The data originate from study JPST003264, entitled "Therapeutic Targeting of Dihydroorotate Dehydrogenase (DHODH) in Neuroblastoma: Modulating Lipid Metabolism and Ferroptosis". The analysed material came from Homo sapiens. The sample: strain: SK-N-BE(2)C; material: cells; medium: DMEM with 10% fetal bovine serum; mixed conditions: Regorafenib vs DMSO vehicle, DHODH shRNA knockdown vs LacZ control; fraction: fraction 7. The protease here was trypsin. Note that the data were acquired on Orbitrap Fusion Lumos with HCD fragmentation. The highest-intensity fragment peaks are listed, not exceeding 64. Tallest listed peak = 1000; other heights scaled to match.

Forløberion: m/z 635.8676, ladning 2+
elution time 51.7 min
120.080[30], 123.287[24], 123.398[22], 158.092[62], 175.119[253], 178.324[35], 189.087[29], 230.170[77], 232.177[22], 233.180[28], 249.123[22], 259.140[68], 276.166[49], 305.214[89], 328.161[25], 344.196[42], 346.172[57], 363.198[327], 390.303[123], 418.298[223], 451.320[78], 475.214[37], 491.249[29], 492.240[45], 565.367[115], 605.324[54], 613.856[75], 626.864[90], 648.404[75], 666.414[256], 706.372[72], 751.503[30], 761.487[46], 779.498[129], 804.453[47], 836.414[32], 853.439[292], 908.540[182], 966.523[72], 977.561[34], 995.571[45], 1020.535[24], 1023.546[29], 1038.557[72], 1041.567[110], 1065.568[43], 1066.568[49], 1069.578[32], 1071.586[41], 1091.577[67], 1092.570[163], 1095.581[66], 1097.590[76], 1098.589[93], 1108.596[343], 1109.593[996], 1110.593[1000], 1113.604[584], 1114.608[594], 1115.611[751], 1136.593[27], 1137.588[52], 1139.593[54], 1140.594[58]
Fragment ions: 175.119 is y1 +R, 276.166 is y2 +T, 363.198 is y3 +S, 492.240 is y4 +E, 605.324 is y5 +I, 706.372 is y6 +T, 853.439 is y7 +F, 418.298 is b1 +(+304.21)-I, 565.367 is b2 +F, 666.414 is b3 +T, 779.498 is b4 +I, 908.540 is b5 +E, 995.571 is b6 +S, 158.092 is y1-NH3, 259.140 is y2-NH3, 346.172 is y3-NH3, 475.214 is y4-NH3, 836.414 is y7-NH3, 648.404 is b3-H2O, 761.487 is b4-H2O, 977.561 is b6-H2O, 390.303 is a1, 751.503 is a4, 626.864 is prec-H2O++, 491.249 is FTIE internal, 120.080 is imm. F, 305.214 is intact tag
Shortlist:
  (+304.21)-IFTIESTR (very high)
Mods: a TMTpro tag on the N-terminus; Matched intensity: 32%; Cleavages seen: 7 of 7; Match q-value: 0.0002; Source protein: Cytoplasmic dynein 1 heavy chain 1 (DYNC1H1, Q14204); Taxon: Homo sapiens